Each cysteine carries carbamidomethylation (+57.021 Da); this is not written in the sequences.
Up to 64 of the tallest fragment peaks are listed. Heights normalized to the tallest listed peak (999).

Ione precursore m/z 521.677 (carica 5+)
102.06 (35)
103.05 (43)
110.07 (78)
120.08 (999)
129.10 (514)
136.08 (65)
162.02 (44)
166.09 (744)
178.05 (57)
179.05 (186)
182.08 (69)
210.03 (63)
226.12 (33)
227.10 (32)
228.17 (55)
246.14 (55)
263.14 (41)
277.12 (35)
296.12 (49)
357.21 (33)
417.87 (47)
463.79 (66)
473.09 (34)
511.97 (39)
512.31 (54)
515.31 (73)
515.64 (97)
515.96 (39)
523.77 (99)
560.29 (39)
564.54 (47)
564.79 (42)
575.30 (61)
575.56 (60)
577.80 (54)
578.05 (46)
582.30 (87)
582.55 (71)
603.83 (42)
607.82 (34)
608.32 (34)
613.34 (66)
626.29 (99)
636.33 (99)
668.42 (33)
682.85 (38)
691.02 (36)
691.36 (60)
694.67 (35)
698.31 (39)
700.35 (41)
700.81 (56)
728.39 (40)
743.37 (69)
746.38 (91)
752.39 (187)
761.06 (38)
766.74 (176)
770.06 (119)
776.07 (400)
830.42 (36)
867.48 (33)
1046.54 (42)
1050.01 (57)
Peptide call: VKEAEKKLPSDTEKEDRSPSAIF 90%
Formula: C113H186N30O40
Monoisotopic mass: 2603.3443 Da
Share of listed intensity explained: 45%
Backbone bonds with an ion: 10 of 22
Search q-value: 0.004
Protein match: Reticulon-4 (RTN4, Q9NQC3)
Protein's organism: Homo sapiens
Order not fixed by the main ion series: V1-K2, A4-L8, S10-D11, T12-E13, K14-S18, P19-S20
Peak identities: 120.08 -> imm(F); 166.09 -> y(1); 776.07 -> b(21)^3+; 752.39 -> b(20)^3+; 463.79 -> b(8)^2+; 613.34 -> b(11)^2+; 575.30 -> y(10)^2+; 691.36 -> b(18)^3+ isotope; 228.17 -> b(2); 512.31 -> b(9)^2+; 728.39 -> b(13)^2+; 691.02 -> b(18)^3+; 102.06 -> imm(E); 357.21 -> b(3)

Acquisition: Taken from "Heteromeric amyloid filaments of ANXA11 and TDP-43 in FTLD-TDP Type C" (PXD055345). Organism of origin: Homo sapiens. Digestion: chymotrypsin. Mass spectrometer: Q Exactive Plus. Fragmentation method: HCD.